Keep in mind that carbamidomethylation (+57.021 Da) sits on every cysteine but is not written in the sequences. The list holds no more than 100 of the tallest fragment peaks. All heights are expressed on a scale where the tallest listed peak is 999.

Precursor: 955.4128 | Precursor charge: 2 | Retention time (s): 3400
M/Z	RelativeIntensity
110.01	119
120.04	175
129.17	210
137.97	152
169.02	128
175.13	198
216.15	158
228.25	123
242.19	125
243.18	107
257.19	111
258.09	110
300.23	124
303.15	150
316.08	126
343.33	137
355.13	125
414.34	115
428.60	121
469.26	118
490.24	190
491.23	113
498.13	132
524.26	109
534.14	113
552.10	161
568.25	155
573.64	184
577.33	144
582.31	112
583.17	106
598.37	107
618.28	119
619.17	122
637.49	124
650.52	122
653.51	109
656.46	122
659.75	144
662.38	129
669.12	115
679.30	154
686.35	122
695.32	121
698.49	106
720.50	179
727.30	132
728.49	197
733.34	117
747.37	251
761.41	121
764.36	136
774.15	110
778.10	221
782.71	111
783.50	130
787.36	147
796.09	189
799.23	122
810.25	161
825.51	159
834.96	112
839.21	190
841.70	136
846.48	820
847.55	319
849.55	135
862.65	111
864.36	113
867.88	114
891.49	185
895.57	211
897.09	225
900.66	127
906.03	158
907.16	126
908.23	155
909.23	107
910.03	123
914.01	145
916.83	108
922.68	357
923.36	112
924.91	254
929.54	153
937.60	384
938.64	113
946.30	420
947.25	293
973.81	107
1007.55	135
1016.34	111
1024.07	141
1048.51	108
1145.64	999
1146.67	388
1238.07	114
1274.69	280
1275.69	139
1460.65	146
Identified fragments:
175.13 → y1
577.33 → y4
846.48 → y7
1048.51 → y9
1145.64 → y10
1274.69 → y11
1460.65 → y13
891.49 → y16(2+)
216.15 → b2
303.15 → b3
618.28 → b6-H2O
619.17 → b6-NH3
747.37 → b7-H2O
490.24 → y3 or b5-NH3
946.30 → parent-H2O(2+)
120.04 → F immonium
847.55 → y7 isotope
1146.67 → y10 isotope
1275.69 → y11 isotope
Matches:
#1 QSSFGEEPSDPATSWER [very high, 99%]
Modifications: none
Chemical formula: C81H116N22O32
Calculated mass: 1908.8126 Da
Precursor mass error: -0.8 ppm
Explained intensity: 31%
Cleavages seen: 10 of 16
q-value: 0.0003
Species: Toxoplasma gondii
Residues whose order the peaks leave open: G5-E6, S9-D10, P11-T13, S14-E16

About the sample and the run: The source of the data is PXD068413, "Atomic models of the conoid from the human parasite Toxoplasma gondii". The origin of the sample is Toxoplasma gondii. Enzyme: trypsin. The peptides were measured on Orbitrap Eclipse. Low-resolution MS/MS; allow 0.5 m/z on fragment masses.